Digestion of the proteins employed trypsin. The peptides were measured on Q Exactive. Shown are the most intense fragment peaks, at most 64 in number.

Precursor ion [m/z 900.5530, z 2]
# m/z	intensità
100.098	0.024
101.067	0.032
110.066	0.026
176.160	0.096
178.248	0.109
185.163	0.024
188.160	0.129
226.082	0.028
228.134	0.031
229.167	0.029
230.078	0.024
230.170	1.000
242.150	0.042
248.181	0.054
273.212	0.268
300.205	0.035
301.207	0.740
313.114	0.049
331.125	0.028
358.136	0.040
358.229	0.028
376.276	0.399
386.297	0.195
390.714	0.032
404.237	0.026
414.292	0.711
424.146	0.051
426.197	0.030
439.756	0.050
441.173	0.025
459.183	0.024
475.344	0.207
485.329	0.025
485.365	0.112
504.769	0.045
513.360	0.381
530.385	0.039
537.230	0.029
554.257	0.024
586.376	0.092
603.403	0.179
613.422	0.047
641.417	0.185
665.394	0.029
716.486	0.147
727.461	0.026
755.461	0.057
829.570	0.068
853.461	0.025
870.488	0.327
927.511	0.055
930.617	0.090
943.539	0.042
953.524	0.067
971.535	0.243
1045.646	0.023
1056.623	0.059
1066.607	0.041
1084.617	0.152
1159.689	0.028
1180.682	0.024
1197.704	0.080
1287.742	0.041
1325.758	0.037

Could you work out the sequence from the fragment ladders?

The precursor appears at m/z 900.5530 with charge 2+; its neutral mass is 1799.091 Da.

With water plus a proton (19.018) as the starting point, the y ladder from the C-terminus reads:
y1 376.276: +357.258 = K(+229.16)
y2 475.344: +99.068 = V
y3 603.403: +128.059 = Q
y4 716.486: +113.083 = L/I
y5 829.570: +113.084 = L/I
y6 930.617: +101.047 = T
y7 1045.646: +115.029 = D
y8 1159.689: +114.043 = N
y9 1287.742: +128.053 = Q
Spacing between the final y ion and MH+: 512.36 = an unresolved gap

b ions: N-terminus first, starting mass one proton (1.007):
b1 301.207: +300.200 = A with the terminal +229.16
b2 414.292: +113.085 = L/I
b3 513.360: +99.068 = V
b4 641.417: +128.057 = Q
b5 755.461: +114.044 = N
b6 870.488: +115.027 = D
b7 971.535: +101.047 = T
b8 1084.617: +113.082 = L/I
b9 1197.704: +113.087 = L/I
b10 1325.758: +128.054 = Q
The gap from the last b ion to the whole peptide (MH+, less water) is 456.33, which corresponds to a gap (could be K(+229.16) + V, in either order)

The matching peptide is [TMT6plex]-ALVQNDTLLQVK[TMT6plex]; 1799.092 Da is its calculated mass. Caveat: nothing in these steps tells L from I.

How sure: 99%
Fragment ions: 228.134 (internal-VQ), 230.078 (internal-ND), 230.170 (tag ion), 242.150 (internal-LQ), 273.212 (a1), 301.207 (b1), 313.114 (internal-NDT-H2O), 331.125 (internal-NDT), 358.136 (internal-QND), 376.276 (y1), 386.297 (a2), 414.292 (b2), 459.183 (internal-QNDT), 475.344 (y2), 485.365 (a3), 513.360 (b3), 586.376 (y3-NH3), 603.403 (y3), 613.422 (a4), 641.417 (b4), 716.486 (y4), 727.461 (a5), 755.461 (b5), 829.570 (y5), 853.461 (b6-NH3), 870.488 (b6), 930.617 (y6), 943.539 (a7), 953.524 (b7-H2O), 971.535 (b7), 1045.646 (y7), 1056.623 (a8), 1066.607 (b8-H2O), 1084.617 (b8), 1159.689 (y8), 1180.682 (b9-NH3), 1197.704 (b9), 1287.742 (y9), 1325.758 (b10)